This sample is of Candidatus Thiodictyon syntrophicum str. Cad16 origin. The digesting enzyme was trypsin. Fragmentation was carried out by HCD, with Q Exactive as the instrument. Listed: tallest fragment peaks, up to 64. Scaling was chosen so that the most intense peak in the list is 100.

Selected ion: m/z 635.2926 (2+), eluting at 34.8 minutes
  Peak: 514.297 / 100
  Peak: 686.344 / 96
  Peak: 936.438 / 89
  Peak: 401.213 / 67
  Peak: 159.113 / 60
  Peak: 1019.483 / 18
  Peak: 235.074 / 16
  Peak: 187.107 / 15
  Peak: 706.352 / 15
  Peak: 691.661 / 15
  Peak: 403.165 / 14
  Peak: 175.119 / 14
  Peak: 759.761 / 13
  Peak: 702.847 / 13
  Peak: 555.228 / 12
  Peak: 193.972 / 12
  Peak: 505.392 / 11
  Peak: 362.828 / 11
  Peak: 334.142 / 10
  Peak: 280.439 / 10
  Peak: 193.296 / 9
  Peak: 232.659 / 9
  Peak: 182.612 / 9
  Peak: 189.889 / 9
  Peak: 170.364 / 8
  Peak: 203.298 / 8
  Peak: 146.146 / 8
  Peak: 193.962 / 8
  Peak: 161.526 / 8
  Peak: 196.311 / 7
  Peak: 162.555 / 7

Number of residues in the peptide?
It contains 11 residues.

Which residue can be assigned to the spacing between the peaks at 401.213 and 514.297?
The gap comes to 113.084. The residue that fits is leucine or isoleucine (L/I), residue mass 113.084.

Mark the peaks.
175.119 y1+ +R | 401.213 y3+ +PE | 514.297 y4+ +I | 686.344 y6+ +GD | 936.438 y8+ +SY | 187.107 b2+ +SV | 334.142 b3+ +M[Oxidation] | 1019.483 y9-CH4SO+ | 403.165 b4-H2O+ | 159.113 a2+ | 235.074 internal M[Oxidation]S

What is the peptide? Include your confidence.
{"SVM[Oxidation]SYGDIPER": "99%"}

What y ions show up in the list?
y1, y3, y4, y6 and y8.

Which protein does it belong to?
Uptake hydrogenase large subunit (THSYN_28235, A0A2K8UFX1), residues 298 to 308.

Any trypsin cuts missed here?
No missed cleavages.